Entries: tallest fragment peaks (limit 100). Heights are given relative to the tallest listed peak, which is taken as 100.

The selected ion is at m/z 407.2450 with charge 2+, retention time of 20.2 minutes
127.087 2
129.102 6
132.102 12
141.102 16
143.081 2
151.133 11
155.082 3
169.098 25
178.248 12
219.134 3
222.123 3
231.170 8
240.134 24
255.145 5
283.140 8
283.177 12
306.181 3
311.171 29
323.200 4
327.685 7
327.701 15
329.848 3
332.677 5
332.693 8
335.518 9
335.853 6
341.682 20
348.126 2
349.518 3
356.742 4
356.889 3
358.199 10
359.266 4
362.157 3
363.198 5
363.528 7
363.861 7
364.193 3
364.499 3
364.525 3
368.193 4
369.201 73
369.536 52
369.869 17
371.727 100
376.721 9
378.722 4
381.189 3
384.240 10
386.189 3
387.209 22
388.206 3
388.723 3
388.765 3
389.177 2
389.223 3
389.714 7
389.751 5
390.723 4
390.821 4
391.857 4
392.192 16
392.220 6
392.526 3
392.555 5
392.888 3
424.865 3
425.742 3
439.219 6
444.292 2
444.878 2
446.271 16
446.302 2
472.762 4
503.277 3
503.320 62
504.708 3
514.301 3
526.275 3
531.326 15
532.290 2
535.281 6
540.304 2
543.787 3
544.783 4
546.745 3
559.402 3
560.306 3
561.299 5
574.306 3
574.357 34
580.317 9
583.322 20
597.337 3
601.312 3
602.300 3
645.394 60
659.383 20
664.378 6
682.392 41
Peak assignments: 132.10 [y1]; 141.10 [a2]; 143.08 [int(AA)]; 169.10 [b2]; 222.12 [b3-H2O]; 231.17 [y2]; 240.13 [b3]; 283.18 [a4]; 311.17 [b4]; 323.20 [y7^2]; 332.69 [b8-H2O^2]; 359.27 [y3]; 368.19 [b5]; 371.73 [y8^2]; 446.30 [y4]; 503.32 [y5]; 574.36 [y6]; 583.32 [b7]; 645.39 [y7]; 664.38 [b8-H2O]; 682.39 [b8]
Potential peptides: {"APAAGSKVL": 0.99}
PTMs: none
Chemical formula: C36H64N10O11
Error: -0.2 ppm
Intensity explained: 45%
Bond coverage: 8 of 8
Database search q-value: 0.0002
Organism: Homo sapiens
Neutral mass: 812.475 Da
Residues the ladder does not order: none

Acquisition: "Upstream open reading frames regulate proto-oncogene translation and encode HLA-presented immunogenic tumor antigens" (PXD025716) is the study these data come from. The sample is from Homo sapiens. Experimental condition: material: CD34-enriched hematopoietic progenitor cells from mobilized blood; clinical group: benign (no hematological malignancy); extract: HLA class I peptides (W6/32 immunoaffinity); method: nano-LC-MS/MS, Orbitrap Fusion Lumos, CID, positive. Measurement was carried out with no protease digestion. Fragment ions were generated by CID.